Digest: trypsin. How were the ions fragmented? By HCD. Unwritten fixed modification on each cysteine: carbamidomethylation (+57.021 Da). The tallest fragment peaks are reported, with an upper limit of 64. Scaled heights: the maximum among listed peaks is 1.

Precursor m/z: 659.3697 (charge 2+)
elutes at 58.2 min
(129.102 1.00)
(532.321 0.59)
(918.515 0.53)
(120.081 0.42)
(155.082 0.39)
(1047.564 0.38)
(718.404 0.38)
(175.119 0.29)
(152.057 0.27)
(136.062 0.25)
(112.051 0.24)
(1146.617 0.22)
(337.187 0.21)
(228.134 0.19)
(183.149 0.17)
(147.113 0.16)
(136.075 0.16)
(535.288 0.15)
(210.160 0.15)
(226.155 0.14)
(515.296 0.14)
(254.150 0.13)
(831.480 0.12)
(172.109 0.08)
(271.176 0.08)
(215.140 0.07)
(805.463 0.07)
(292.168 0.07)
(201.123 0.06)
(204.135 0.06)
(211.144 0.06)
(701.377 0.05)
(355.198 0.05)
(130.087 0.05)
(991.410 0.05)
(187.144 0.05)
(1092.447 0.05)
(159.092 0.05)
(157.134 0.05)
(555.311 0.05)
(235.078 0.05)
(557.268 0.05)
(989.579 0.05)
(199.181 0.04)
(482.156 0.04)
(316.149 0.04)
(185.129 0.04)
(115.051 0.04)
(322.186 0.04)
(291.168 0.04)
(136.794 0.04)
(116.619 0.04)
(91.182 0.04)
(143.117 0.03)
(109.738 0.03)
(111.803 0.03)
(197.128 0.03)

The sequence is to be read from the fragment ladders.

The precursor at m/z 659.3697 with charge 2+ has a neutral mass of 1316.725 Da.

y-ion series, C-terminus onward, starting at 19.018 (water plus a proton):
y1 175.119: +156.101 = R
y2 322.186: +147.067 = F
y4 532.321: +210.135 = a gap (could be L/I + P, in either order)
y5 718.404: +186.083 = W
y6 831.480: +113.076 = L/I
y7 918.515: +87.035 = S
y8 1047.564: +129.049 = E
y9 1146.617: +99.053 = V
From: last y ion; to: whole peptide (MH+); difference: 171.12 = K with the terminal +43.01

b-ion series, N-terminus onward, starting at 1.007 (a proton):
b1 172.109: +171.102 = K with the terminal +43.01
b2 271.176: +99.067 = V

Sequence with mass gaps: [+43.0058]-KVESLW<gap 210.135>FR. Any L could be I.

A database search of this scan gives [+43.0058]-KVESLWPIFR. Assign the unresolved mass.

- PI: calculated 210.137, observed 210.135
Its calculated mass is 1316.724 Da, and the precursor gives 1316.725.

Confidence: 99%
Peak labels: 175.119 = y1 | 322.186 = y2 | 532.321 = y4 | 718.404 = y5 | 831.480 = y6 | 918.515 = y7 | 1047.564 = y8 | 1146.617 = y9 | 172.109 = b1 | 271.176 = b2 | 515.296 = y4-NH3 | 701.377 = y5-NH3 | 254.150 = b2-NH3 | 183.149 = PI-CO internal | 201.123 = SL internal | 211.144 = PI internal | 316.149 = VES internal | 120.081 = imm. F | 159.092 = imm. W